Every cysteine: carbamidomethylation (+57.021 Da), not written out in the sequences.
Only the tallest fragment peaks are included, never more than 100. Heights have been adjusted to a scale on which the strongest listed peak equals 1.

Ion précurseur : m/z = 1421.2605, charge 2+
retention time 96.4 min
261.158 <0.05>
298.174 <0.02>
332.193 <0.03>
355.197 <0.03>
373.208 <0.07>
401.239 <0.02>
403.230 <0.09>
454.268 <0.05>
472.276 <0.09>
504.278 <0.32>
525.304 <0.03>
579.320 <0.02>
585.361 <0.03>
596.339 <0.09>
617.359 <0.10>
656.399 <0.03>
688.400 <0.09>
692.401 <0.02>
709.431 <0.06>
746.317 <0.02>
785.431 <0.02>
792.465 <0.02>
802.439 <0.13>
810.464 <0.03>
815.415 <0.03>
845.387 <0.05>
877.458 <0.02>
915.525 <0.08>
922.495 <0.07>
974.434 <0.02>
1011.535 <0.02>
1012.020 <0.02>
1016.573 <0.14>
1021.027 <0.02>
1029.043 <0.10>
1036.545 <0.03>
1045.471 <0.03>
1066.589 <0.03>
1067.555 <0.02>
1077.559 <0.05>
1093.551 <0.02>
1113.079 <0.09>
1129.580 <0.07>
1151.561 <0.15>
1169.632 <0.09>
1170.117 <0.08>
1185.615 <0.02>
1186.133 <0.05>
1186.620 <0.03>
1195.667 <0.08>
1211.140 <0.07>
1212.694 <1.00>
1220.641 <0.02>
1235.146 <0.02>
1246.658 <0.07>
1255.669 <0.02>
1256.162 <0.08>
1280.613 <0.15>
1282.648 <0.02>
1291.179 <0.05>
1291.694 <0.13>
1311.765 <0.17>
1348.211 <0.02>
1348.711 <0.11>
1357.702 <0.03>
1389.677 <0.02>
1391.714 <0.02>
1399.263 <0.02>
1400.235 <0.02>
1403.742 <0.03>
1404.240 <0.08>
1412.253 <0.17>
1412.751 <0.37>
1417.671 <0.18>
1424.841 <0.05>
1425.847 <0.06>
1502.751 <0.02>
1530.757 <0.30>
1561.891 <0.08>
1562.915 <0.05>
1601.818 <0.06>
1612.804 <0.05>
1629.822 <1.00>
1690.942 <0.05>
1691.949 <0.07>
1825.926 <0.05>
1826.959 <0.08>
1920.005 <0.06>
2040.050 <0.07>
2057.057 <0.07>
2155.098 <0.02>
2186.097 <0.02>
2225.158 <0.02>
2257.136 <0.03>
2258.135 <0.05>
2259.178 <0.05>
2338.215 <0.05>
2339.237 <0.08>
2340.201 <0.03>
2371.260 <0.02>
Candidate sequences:
* ASTLVIAEHNDEHLVPVTLNAITAANK	99%
Modified residues: none | Molecular formula: C124H205N35O41 | Calculated monoisotopic mass: 2840.5032 Da | Mass error: +1.1 ppm | Bond coverage: 23 of 26 | Source protein: Electron transfer flavoprotein subunit alpha (NEMVEDRAFT_v1g181047, A7RR94) | Organism: Nematostella vectensis | Precursor neutral mass: 2840.506 Da
Assignments: 261.158 y_2; 298.174 int. PVT; 332.193 y_3; 355.197 b_4-H2O; 373.208 b_4; 401.239 int. STLV; 403.230 y_4; 454.268 b_5-H2O; 472.276 b_5; 504.278 y_5; 525.304 int. PVTLN; 585.361 b_6; 596.339 int. PVTLNA; 617.359 y_6; 656.399 b_7; 688.400 y_7; 785.431 b_8; 802.439 y_8; 815.415 b_15^2; 915.525 y_9; 922.495 b_9; 1011.535 b_19-H2O^2; 1012.020 b_19-NH3^2; 1016.573 y_10; 1029.043 y_19^2; 1036.545 b_10; 1077.559 b_20^2; 1093.551 y_20^2; 1113.079 b_21^2; 1151.561 b_11; 1169.632 b_22^2; 1185.615 y_22^2; 1195.667 y_12-NH3; 1211.140 b_23-H2O^2; 1212.694 y_12; 1235.146 y_23^2; 1246.658 b_24-H2O^2; 1255.669 b_24^2; 1280.613 b_12; 1282.648 b_25-NH3^2; 1291.179 b_25^2; 1291.694 y_24^2; 1311.765 y_13; 1348.211 b_26^2; 1389.677 a_13; 1412.253 prec-H2O^2; 1412.751 prec-NH3^2; 1417.671 b_13; 1424.841 y_14; 1425.847 y_14 13C; 1502.751 a_14; 1530.757 b_14; 1561.891 y_15; 1601.818 a_15; 1612.804 b_15-NH3; 1629.822 b_15; 1690.942 y_16; 1691.949 y_16 13C; 1825.926 b_17; 1920.005 y_18; 2040.050 b_19; 2057.057 y_19; 2186.097 y_20; 2225.158 b_21; 2257.136 y_21; 2258.135 y_21 13C; 2338.215 b_22; 2339.237 b_22 13C

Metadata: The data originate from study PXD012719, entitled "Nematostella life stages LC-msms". Biological source: Nematostella vectensis. The digestion used trypsin. Mass spectrometer Q Exactive, fragmentation HCD.